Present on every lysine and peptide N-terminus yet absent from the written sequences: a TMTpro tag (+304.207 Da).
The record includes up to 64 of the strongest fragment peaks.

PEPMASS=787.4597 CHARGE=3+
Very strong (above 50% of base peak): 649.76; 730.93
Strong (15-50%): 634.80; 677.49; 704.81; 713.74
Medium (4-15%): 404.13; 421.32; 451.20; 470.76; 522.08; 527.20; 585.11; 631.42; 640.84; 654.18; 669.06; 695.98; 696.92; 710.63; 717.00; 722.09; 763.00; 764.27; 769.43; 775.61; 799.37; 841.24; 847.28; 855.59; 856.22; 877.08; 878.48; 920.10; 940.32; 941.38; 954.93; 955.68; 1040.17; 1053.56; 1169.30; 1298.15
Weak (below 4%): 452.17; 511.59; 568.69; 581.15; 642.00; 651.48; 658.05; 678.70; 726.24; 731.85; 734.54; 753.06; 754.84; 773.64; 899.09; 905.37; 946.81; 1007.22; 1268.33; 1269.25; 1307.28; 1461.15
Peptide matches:
  VLNPIVIGNENEIQ(deam)AK: 0.85
  VLNPIVIGNEN(deam)EIQAK: 0.10
The fragments leave the site open.
PTMs: deamidation on Q14
Molecular formula: C93[13C]14H180N22[15N]4O32
Calculated monoisotopic mass: 2359.3608 Da
Error: -1.5 ppm
Bond coverage: 10 of 15
Neutral mass: 2359.357 Da
Assignments for the leading candidate: 404.13: b1; 451.20: y1; 452.17: y1 isotope; 470.76: b6++; 522.08: y2; 631.42: b3; 651.48: y3; 654.18: y9++; 677.49: b10++; 734.54: b11++; 764.27: y4; 855.59: b13++; 920.10: b14++; 940.32: b6; 941.38: b6 isotope; 955.68: b15++; 1053.56: b7

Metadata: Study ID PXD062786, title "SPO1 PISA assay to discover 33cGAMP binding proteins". Organism(s): Bacillus phage SPO1. Sample details: material: phage-infected cell lysate; extract: soluble protein after heat treatment (PISA); multiplexed conditions: buffer control, 3′3′-cGAMP 200 µM, 3′3′-cGG 200 µM; heat gradient 48–58 °C. Digestion of the proteins employed trypsin. Instrument and fragmentation method: Orbitrap Eclipse, CID. The fragment scans are low resolution (about ±0.5 m/z).